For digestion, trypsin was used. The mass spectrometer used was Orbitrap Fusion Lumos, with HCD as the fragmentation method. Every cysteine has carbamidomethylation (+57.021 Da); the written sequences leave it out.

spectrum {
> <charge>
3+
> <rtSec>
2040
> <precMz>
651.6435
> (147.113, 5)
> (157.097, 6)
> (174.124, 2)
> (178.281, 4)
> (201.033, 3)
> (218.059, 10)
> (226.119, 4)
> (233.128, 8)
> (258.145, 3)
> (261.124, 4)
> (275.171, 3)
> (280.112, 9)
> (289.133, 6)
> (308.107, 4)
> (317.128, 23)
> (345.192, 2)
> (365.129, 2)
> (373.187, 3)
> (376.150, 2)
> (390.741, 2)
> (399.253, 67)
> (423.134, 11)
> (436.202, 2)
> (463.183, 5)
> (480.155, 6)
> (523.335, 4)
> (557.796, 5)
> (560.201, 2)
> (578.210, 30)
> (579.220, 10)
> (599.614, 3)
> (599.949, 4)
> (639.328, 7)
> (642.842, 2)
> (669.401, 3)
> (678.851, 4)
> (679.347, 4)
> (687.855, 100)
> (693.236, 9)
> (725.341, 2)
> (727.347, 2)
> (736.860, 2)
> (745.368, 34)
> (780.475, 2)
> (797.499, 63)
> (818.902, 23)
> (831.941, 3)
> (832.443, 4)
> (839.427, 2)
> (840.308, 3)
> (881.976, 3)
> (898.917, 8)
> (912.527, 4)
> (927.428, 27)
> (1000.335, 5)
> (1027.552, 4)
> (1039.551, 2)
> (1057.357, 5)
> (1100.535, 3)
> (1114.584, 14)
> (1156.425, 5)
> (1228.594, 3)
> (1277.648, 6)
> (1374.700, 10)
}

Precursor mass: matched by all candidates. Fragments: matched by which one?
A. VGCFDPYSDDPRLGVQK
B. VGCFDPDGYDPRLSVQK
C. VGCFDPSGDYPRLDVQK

Answer: A

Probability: 99%
Explained peaks: 147.113 = y1; 157.097 = b2; 218.059 = internal GC; 233.128 = internal PY-CO; 258.145 = y2-NH3; 261.124 = internal PY; 275.171 = y2; 280.112 = internal CF-CO; 289.133 = a3; 308.107 = internal CF; 317.128 = b3; 365.129 = internal GCF; 376.150 = internal DPY; 390.741 = y7-NH3 2+; 399.253 = y7 2+; 423.134 = internal CFD; 463.183 = internal DPYS; 480.155 = internal GCFD; 523.335 = internal PRLGV; 557.796 = y10 2+; 578.210 = internal PYSDD; 579.220 = b5; 599.614 = y15 3+; 599.949 = y15 3+ isotope; 639.328 = y11 2+; 678.851 = y12-H2O 2+; 679.347 = y12-NH3 2+; 687.855 = y12 2+; 736.860 = y13-NH3 2+; 745.368 = y13 2+; 780.475 = y7-NH3; 797.499 = y7; 818.902 = y14 2+; 898.917 = y15 2+; 912.527 = y8; 927.428 = y16 2+; 1027.552 = y9; 1114.584 = y10; 1156.425 = b10; 1277.648 = y11; 1374.700 = y12